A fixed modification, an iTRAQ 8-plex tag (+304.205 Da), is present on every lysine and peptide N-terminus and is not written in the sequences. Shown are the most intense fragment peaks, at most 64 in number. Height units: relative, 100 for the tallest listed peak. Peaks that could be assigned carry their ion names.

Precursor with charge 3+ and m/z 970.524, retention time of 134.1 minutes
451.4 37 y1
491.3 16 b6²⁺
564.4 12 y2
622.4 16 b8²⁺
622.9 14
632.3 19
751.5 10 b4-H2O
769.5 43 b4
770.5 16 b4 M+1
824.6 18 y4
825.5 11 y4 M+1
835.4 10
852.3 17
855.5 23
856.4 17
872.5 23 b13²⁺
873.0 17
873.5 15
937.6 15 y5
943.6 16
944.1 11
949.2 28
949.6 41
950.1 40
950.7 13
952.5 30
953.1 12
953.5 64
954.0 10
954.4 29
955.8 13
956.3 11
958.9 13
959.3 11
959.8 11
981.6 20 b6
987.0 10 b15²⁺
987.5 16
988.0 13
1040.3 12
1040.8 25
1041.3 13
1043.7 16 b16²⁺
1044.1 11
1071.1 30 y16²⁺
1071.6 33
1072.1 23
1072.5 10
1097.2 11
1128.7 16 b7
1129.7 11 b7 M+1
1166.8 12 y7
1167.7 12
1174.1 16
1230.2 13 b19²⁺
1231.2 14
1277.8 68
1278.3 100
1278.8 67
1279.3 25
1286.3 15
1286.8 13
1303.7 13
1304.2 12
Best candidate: IITHPN(deam)FN(deam)GNTLDNDIM(ox)LIK
Est. probability: 0.90
Next best: none found
Modified residues: deamidation on N6, deamidation on N8 and oxidation on M17
Chemical formula: C115[13C]14H209N31[15N]2O40S
Calculated mass: 2908.5466 Da
Matched intensity: 25%
From protein: Trypsin (P00761)
Residues the ladder does not order: I1-H4, P5-N6, G9-D13, N14-D15, M17-L18

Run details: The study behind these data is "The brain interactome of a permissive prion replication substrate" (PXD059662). Source species: Mus musculus. The sample: material: brain; treatment: in vivo formaldehyde crosslinking (transcardiac perfusion); extract: anti-PrP immunoprecipitation eluate (HuM-D18 Fab), tryptic peptides. Protein cleavage by trypsin. Fragment spectra were generated by CID and measured on Orbitrap Fusion. MS2 resolution: low (0.5 m/z tolerance).